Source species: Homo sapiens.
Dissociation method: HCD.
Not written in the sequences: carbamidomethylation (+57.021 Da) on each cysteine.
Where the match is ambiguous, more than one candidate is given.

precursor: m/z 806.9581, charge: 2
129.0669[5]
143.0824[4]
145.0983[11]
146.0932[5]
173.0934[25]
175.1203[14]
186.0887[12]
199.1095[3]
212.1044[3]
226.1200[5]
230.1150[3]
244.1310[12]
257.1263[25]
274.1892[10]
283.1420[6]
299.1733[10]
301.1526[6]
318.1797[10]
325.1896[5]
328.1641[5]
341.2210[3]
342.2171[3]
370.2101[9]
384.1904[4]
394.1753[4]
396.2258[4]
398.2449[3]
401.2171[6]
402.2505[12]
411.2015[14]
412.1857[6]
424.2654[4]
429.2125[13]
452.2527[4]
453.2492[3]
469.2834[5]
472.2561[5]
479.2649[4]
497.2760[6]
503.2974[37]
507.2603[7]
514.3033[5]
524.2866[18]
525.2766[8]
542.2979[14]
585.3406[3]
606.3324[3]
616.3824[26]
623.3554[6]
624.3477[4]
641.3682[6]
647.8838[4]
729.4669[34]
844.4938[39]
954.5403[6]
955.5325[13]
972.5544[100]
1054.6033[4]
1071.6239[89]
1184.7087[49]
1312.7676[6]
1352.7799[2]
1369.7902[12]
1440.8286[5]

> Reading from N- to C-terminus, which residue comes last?
Arginine, symbol R.

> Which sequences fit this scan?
{"TAAGQLVQDLLTQVR": "99%"}

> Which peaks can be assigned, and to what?
175.1203 (y1); 274.1892 (y2); 402.2505 (y3); 503.2974 (y4); 616.3824 (y5); 729.4669 (y6); 844.4938 (y7); 972.5544 (y8); 1071.6239 (y9); 1184.7087 (y10); 1312.7676 (y11); 1369.7902 (y12); 1440.8286 (y13); 173.0934 (b2); 244.1310 (b3); 301.1526 (b4); 429.2125 (b5); 542.2979 (b6); 641.3682 (b7); 954.5403 (y8-H2O); 955.5325 (y8-NH3); 1054.6033 (y9-NH3); 647.8838 (y11-H2O^2+); 226.1200 (b3-H2O); 283.1420 (b4-H2O); 411.2015 (b5-H2O); 412.1857 (b5-NH3); 524.2866 (b6-H2O); 623.3554 (b7-H2O); 145.0983 (a2); 401.2171 (a5); 514.3033 (a6); 129.0669 (internal AG); 143.0824 (internal AA); 186.0887 (internal GQ); 212.1044 (internal TQ-H2O); 230.1150 (internal TQ); 257.1263 (internal AGQ); 299.1733 (internal GQL); 328.1641 (internal AAGQ); 341.2210 (internal QLV); 370.2101 (internal AGQL); 398.2449 (internal GQLV); 469.2834 (internal QLVQ)

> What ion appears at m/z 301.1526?
That's b4 at m/z 301.1526, in other words the first 4 residues (TAAG), charge 1+.

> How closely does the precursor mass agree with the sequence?
Expected m/z 806.9545; deviation +4.5 ppm.